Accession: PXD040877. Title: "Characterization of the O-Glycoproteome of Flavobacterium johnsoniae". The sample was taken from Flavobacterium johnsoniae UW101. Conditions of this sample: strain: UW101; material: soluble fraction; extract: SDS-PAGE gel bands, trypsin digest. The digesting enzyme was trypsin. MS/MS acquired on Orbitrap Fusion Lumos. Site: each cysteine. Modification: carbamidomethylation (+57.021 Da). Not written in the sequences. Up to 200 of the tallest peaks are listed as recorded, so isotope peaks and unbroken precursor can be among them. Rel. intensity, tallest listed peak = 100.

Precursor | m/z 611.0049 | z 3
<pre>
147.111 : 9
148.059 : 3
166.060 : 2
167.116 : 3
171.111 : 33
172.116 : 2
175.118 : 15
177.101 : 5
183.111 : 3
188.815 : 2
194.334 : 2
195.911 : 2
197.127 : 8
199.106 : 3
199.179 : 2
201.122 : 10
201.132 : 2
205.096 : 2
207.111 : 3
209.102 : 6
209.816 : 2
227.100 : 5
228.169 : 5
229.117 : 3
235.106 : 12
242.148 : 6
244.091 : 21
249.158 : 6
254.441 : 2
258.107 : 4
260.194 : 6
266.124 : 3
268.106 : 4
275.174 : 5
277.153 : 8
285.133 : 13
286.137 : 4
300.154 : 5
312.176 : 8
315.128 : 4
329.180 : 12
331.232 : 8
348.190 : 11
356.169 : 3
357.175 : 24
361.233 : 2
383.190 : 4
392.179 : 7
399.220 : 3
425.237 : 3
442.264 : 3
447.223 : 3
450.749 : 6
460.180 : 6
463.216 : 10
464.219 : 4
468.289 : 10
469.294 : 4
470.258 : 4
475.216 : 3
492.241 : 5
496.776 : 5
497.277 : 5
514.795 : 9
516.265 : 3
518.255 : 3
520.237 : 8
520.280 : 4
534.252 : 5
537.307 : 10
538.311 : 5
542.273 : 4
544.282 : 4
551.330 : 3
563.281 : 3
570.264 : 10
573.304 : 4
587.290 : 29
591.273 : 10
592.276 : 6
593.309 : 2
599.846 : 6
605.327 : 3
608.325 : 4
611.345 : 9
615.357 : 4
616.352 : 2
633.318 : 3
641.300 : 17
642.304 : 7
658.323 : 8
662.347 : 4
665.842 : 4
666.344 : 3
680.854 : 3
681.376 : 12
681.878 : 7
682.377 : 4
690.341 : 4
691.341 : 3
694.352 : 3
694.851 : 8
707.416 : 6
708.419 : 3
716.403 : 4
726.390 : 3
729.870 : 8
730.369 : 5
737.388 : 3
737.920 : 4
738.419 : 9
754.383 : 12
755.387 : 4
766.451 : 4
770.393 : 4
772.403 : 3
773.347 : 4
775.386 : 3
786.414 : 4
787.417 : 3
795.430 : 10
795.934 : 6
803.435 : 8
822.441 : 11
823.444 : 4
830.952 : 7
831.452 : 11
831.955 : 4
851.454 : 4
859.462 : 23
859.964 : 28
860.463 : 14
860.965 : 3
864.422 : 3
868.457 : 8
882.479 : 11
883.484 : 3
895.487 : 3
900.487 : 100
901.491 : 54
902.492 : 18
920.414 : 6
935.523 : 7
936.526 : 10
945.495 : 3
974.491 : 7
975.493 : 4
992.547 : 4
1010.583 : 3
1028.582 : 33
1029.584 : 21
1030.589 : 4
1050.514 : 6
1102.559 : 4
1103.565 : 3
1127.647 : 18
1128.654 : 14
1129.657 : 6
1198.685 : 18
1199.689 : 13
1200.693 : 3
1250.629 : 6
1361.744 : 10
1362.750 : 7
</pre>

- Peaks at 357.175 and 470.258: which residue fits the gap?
  The step is 113.083; leucine or isoleucine (L/I) has residue mass 113.084 and matches it.

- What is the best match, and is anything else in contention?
  LGADLYAVKPSTFHALK
Confidence in the match: 0.99

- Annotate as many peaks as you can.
  147.111 [y1], 260.194 [y2], 331.232 [y3], 468.289 [y4], 615.357 [y5], 716.403 [y6], 900.487 [y8], 450.749 [y8 2+], 1127.647 [y10], 1198.685 [y11], 599.846 [y11 2+], 1361.744 [y12], 681.376 [y12 2+], 737.920 [y13 2+], 795.430 [y14 2+], 830.952 [y15 2+], 859.462 [y16 2+], 171.111 [b2], 242.148 [b3], 357.175 [b4], 470.258 [b5], 633.318 [b6], 786.414 [b15 2+], 882.479 [y8-H2O], 822.441 [y15-NH3 2+], 329.180 [a4], 442.264 [a5], 605.327 [parent-NH3 3+], 201.122 [internal DL-CO], 207.111 [internal YA-CO], 209.102 [internal HA], 228.169 [internal VK], 229.117 [internal DL], 235.106 [internal YA], 244.091 [internal GAD], 249.158 [internal LY-CO], 277.153 [internal LY], 286.137 [internal PST], 300.154 [internal ADL], 348.190 [internal LYA], 356.169 [internal FHA], 392.179 [internal DLY], 463.216 [internal ADLY], 641.300 [internal PSTFHA], 172.116 [b2 isotope], 464.219 [internal ADLY isotope], 469.294 [y4 isotope], 642.304 [internal PSTFHA isotope], 681.878 [y12 2+ isotope], 682.377 [y12 2+ 2nd isotope], 795.934 [y14 2+ isotope], 831.452 [y15 2+ isotope], 831.955 [y15 2+ 2nd isotope], 859.964 [y16 2+ isotope], 860.463 [y16 2+ 2nd isotope], 860.965 [y16 2+ 3rd isotope], 883.484 [y8-H2O isotope], 901.491 [y8 isotope], 902.492 [y8 2nd isotope], 1128.654 [y10 isotope], 1129.657 [y10 2nd isotope], 1199.689 [y11 isotope], 1200.693 [y11 2nd isotope], 1362.750 [y12 isotope]
Probably co-isolated: FHLDGIPPAPR (2+, m/z 610.33): 175.118 [y1], 285.133 [b2], 537.307 [y5], 570.264 [b5], 707.416 [y7], 935.523 [y9]